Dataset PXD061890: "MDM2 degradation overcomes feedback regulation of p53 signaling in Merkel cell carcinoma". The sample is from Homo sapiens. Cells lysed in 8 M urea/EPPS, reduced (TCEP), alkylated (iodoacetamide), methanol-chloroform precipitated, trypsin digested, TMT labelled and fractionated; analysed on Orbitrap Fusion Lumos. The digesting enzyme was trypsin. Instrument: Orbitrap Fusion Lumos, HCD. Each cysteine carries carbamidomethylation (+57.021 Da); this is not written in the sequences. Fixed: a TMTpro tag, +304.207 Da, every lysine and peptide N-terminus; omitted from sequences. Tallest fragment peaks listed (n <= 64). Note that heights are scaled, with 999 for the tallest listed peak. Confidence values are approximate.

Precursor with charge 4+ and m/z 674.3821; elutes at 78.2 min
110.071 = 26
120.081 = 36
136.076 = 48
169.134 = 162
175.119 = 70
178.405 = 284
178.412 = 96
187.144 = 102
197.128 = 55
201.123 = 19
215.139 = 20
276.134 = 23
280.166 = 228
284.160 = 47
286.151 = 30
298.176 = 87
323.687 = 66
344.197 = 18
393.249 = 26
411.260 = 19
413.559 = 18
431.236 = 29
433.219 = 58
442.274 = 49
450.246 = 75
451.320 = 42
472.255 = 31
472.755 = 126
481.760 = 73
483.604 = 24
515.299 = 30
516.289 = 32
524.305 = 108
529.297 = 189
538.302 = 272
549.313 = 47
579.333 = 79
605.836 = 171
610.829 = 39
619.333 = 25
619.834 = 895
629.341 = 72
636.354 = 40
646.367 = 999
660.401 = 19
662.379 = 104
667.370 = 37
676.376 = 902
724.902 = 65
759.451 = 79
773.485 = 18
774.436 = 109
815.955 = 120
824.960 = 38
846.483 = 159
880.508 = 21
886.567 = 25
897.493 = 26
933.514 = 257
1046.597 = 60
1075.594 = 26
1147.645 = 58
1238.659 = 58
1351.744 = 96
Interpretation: HHGPQTLYLPVTLSSIPVFQR, 0.99
Calculated monoisotopic mass: 2693.4978 Da | Backbone bonds with an ion: 18 of 20 | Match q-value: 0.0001 | From protein: Neutral alpha-glucosidase AB (GANAB, Q14697) | Species: Homo sapiens | Measured neutral mass: 2693.499 Da | Residues the ladder does not order: P4-Q5, F19-Q20
Fragment matches: 110.071: immonium H, 120.081: immonium F, 136.076: immonium Y, 169.134: int(PV-CO), 175.119: y1, 187.144: int(TL-CO), 197.128: int(PV), 201.123: int(VT), 215.139: int(TL), 276.134: int(FQ), 280.166: int(PVT-H2O), 286.151: y2-NH3, 298.176: int(PVT), 323.687: y5++, 344.197: int(PVF), 411.260: int(LPVT), 413.559: b8+++, 431.236: b5++, 433.219: y3-NH3, 442.274: b1, 450.246: y3, 472.255: int(PVFQ), 472.755: b6-H2O++, 481.760: b6++, 483.604: b10+++, 529.297: b7-H2O++, 538.302: b7++, 549.313: y4, 579.333: b2, 610.829: b8-H2O++, 619.834: b8++, 629.341: y5-NH3, 636.354: b3, 646.367: y5, 667.370: b9-H2O++, 676.376: b9++, 724.902: b10++, 759.451: y6, 774.436: b11++, 815.955: b12-H2O++, 824.960: b12++, 846.483: y7, 933.514: y8, 1046.597: y9, 1075.594: b7, 1147.645: y10, 1238.659: b8, 1351.744: b9